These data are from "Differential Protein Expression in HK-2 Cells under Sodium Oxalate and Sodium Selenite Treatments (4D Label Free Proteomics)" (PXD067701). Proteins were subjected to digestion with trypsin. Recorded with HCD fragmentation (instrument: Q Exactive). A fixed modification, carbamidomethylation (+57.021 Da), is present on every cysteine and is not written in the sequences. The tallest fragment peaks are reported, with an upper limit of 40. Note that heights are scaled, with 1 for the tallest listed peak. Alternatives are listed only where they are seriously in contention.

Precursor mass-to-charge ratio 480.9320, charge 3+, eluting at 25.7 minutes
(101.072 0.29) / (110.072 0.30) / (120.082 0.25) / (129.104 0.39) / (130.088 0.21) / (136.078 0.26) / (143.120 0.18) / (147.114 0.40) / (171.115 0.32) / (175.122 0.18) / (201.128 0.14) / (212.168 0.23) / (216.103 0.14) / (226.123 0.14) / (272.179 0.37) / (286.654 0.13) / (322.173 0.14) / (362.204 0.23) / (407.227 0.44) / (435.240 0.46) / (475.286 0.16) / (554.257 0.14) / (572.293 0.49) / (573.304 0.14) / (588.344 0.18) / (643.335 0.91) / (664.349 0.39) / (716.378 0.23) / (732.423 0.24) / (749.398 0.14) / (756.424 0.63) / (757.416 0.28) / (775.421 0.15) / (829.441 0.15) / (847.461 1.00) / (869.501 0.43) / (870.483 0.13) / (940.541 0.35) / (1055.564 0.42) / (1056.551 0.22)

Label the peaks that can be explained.
643.335 (y5), 756.424 (y6), 572.293 (y4), 435.240 (y3), 869.501 (y7), 1055.564 (y9), 664.349 (y12(2+)), 272.179 (y2), 940.541 (y8), 171.115 (b2), 110.072 (imm H), 101.072 (imm Q), 136.078 (imm Y), 175.122 (y1), 143.120 (a2), 322.173 (y5(2+)), 554.257 (b6-H2O), 286.654 (y4(2+))

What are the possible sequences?
IGSQDALIAHYPR (confident, 99%)

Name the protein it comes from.
Splicing factor 3B subunit 1 (SF3B1, O75533), residues 1274 to 1286.

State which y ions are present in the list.
y1, y2, y3, y4, y5, y6, y7, y8, y9 and y12.

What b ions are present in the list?
b2.

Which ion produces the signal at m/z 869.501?
Identity of m/z 869.501: y7 - the last 7 residues (LIAHYPR), charge 1+.